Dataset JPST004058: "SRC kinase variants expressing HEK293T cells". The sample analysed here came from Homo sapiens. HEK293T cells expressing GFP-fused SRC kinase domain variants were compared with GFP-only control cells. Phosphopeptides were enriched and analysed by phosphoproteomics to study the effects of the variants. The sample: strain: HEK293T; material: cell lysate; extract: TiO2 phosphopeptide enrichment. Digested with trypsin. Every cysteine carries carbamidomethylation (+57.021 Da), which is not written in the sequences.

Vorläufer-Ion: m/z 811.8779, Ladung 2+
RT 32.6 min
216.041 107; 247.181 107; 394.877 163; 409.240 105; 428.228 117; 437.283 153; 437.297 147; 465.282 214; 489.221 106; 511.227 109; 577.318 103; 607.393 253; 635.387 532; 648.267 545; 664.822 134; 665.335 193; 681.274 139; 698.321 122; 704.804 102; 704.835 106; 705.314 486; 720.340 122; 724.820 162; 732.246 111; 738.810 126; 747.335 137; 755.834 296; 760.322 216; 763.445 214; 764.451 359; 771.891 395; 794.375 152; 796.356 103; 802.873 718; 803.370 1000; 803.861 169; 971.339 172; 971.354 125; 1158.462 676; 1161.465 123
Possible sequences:
1. LTLHGLQQY[+79.9663]Y[+79.9663]VK (0.99)
Calculated mass: 1621.7307 Da
Cleavages seen: 7 of 11
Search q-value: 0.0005
Annotated peaks: 732.246 y4 | 1158.462 y8 | 648.267 y9(2+) +H | 704.804 y10(2+) +L | 465.282 b4 | 635.387 b6 +GL | 763.445 b7 +Q | 738.810 b11(2+) | 971.339 y6-17 | 437.283 a4 | 607.393 a6 | 802.873 precursor-18(2+) | 216.041 Imm-Y(ph) | 803.370 precursor-18(2+) M+1